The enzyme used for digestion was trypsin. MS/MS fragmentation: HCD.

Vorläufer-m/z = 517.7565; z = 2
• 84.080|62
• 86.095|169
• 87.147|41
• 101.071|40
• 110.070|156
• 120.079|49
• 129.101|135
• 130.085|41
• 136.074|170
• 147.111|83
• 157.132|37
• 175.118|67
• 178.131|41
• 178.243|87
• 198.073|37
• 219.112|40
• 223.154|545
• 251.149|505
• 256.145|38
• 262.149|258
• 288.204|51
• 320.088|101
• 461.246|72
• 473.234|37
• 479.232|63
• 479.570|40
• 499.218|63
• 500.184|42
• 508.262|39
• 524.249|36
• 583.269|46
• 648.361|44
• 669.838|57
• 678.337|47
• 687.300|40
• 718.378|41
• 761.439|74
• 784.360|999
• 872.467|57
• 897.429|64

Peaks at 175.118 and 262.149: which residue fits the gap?
With a residue mass of 87.032, serine (S) matches the gap of 87.031.

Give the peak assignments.
175.118	y1+ +R
262.149	y2+ +S
524.249	y4+ +FD
687.300	y5+ +Y
784.360	y6+ +P
897.429	y7+ +L
251.149	b2+ +HL
223.154	a2+
86.095	L/I immonium
110.070	H immonium
120.079	F immonium
136.074	Y immonium

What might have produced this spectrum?
HLPYFDSR (confidence 99%)

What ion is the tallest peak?
Assignment for m/z 784.360: y6+, i.e. the last 6 residues (PYFDSR), charge 1+.

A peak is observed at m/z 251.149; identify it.
What appears at m/z 251.149 is b2+, namely the first 2 residues (HL), charge 1+.